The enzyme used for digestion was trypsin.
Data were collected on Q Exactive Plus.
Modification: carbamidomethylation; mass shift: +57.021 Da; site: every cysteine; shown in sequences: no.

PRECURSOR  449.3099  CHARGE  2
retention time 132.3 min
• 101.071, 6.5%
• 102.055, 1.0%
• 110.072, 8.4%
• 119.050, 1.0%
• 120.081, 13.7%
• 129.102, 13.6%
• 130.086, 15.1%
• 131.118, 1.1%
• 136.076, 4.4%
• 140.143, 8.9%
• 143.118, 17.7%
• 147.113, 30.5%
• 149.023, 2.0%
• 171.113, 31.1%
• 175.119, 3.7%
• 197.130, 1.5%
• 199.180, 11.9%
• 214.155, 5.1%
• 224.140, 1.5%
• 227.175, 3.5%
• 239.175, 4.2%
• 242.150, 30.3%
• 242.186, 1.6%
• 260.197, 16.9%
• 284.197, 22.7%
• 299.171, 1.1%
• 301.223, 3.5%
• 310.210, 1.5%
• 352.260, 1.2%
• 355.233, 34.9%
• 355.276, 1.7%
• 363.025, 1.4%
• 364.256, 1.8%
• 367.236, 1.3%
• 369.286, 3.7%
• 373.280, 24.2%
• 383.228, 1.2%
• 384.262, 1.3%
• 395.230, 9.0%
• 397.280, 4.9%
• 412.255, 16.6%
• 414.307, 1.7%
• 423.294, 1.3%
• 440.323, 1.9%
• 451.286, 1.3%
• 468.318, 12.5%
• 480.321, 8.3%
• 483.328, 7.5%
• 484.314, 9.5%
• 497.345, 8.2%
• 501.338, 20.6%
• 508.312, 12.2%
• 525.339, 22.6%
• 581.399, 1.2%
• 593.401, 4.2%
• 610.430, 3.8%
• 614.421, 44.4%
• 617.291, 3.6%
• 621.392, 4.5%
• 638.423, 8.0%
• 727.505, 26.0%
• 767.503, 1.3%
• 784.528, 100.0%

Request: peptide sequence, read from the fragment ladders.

The precursor ion (m/z 449.3099, charge 2+) has a neutral mass of 896.605 Da.

The y ladder begins at 19.018 (water plus a proton) and is read from the C-terminus:
y1 147.113: +128.095 = K
y2 260.197: +113.084 = L/I
y3 373.280: +113.083 = L/I
y4 501.338: +128.058 = Q
y5 614.421: +113.083 = L/I
y6 727.505: +113.084 = L/I
y7 784.528: +57.023 = G
Last y -> MH+ (whole peptide): 113.08 = L/I

Beginning at a proton (1.007), read the b ions from the N-terminus:
b2 171.113: +170.106 = possibly A + V, or G + L/I
b3 284.197: +113.084 = L/I
b4 397.280: +113.083 = L/I
b5 525.339: +128.059 = Q
b6 638.423: +113.084 = L/I
Subtract the last b ion from the whole peptide (MH+, less water): 241.18 = possibly K + L/I

We match the spectrum to LGLLQLIK, calculated mass 896.606 Da. Note that the steps do not separate L from I.

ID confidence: secure
Peak assignments:
- Imm-Q, 101.071
- y1-H2O, 129.102
- y1-NH3, 130.086
- a2, 143.118
- y1, 147.113
- b2, 171.113
- LL-CO internal, 199.180
- LQ-CO internal, 214.155
- LL internal, 227.175
- LQ internal, 242.150
- y2-H2O, 242.186
- y2, 260.197
- b3, 284.197
- LLQ internal, 355.233
- y6(2+), 364.256
- a4, 369.286
- y3, 373.280
- b4, 397.280
- GLLQ internal, 412.255
- LLQL internal, 468.318
- y4-H2O, 483.328
- y4-NH3, 484.314
- a5, 497.345
- y4, 501.338
- b5-NH3, 508.312
- b5, 525.339
- a6, 610.430
- y5, 614.421
- b6-NH3, 621.392
- b6, 638.423
- y6, 727.505
- y7-NH3, 767.503
- y7, 784.528